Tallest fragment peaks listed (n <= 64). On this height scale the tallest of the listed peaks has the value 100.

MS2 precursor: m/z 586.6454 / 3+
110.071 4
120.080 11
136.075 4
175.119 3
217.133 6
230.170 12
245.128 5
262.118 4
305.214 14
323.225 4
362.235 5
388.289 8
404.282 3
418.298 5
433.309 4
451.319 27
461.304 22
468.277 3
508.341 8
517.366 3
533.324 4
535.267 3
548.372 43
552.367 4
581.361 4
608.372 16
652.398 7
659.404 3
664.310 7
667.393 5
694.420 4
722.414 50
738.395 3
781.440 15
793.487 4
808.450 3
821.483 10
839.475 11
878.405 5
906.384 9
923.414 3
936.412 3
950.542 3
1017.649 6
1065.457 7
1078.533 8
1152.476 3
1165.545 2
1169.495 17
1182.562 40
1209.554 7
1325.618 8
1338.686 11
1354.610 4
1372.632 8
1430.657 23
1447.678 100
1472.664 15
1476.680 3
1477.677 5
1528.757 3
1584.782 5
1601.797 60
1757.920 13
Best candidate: (tmtpro)-DLFPYEESK(tmtpro) + a sodium ion in place of a proton (+21.982 Da) (site open), 0.40
Measured neutral mass: 1756.914 Da
Fragment ions: immonium F at 120.080, immonium Y at 136.075, intact tag at 305.214, y1-H2O at 433.309, y1 at 451.319, b2 at 533.324, a3 at 652.398, y3 at 667.393, y6 at 1078.533, y8 at 1338.686, precursor at 1757.920

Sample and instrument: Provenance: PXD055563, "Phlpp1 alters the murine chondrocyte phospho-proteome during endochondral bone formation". Organism(s): Mus musculus. Sample details: material: chondrocytes; extract: total protein (unenriched); fraction: 01. Cleavage enzyme: trypsin. Spectra from Orbitrap Fusion Lumos.